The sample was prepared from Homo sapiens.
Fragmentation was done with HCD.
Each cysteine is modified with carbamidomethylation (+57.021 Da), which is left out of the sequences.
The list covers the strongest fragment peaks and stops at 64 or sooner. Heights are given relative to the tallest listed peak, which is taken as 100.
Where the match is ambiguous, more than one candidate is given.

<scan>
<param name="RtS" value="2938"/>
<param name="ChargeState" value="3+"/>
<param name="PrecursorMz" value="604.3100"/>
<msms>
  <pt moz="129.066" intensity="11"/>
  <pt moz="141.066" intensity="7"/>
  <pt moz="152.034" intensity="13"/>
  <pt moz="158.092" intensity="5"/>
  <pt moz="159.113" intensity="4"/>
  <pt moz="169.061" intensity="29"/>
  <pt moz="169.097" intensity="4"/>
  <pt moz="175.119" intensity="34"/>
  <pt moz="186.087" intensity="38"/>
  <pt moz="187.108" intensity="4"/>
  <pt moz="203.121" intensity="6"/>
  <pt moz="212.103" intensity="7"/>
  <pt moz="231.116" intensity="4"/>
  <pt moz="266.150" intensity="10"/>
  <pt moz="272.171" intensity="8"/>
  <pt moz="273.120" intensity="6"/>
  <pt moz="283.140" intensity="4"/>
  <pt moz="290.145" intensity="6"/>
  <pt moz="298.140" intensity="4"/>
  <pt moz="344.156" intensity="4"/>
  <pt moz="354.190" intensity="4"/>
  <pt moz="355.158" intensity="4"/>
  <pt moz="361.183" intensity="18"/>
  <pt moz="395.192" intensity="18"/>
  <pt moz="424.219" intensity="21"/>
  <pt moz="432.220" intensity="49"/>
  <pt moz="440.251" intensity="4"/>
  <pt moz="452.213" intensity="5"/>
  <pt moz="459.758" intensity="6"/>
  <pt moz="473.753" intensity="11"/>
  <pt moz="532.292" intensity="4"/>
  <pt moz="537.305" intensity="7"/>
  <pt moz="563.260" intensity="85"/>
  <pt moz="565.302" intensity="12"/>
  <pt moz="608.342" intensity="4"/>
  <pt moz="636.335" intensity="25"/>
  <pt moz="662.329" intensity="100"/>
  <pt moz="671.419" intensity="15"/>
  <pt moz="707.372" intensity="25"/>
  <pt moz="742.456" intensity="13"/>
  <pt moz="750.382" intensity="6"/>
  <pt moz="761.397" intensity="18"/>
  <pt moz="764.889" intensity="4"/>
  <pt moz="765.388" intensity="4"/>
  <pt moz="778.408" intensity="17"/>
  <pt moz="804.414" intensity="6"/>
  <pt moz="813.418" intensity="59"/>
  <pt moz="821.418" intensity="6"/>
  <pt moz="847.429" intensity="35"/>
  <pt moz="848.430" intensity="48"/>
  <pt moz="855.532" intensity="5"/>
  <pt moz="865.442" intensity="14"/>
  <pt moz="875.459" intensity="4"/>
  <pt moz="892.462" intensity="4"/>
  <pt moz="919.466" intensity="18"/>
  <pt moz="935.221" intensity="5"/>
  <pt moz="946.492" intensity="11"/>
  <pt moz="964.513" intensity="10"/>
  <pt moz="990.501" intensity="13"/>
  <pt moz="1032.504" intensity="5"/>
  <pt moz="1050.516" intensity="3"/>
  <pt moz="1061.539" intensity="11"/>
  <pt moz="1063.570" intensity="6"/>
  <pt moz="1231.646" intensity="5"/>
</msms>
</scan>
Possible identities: {"GQPPAEGLAAASVVMAADR": "99%"}
Elemental formula: C76H127N23O26S
Monoisotopic mass: 1809.9043 Da
Precursor error: +2.1 ppm
Bonds covered: 14 of 18
From protein: Testis-specific Y-encoded-like protein 1 (TSPYL1, Q9H0U9)
Position in protein: 101-119
Measured neutral mass: 1809.908 Da
Assignments:
158.092,a2+
159.113,internal SV-CO
169.061,b2-NH3+
169.097,internal PA
175.119,y1+
186.087,b2+
187.108,internal SV
203.121,internal VM-CO
231.116,internal VM
266.150,internal PPA
273.120,y2-NH3+
283.140,b3+
290.145,y2+
298.140,internal PAE
344.156,y3-NH3+
355.158,internal PAEG
361.183,y3+
395.192,internal PPAE
432.220,y4+
452.213,internal PPAEG
563.260,y5+
662.329,y6+
750.382,b8+
761.397,y7+
764.889,y16++
765.388,y16++ isotope
804.414,y17-H2O++
813.418,y17++
821.418,b9+
848.430,y8+
919.466,y9+
990.501,y10+
1032.504,b12-H2O+
1050.516,b12+
1061.539,y11+
1231.646,y13+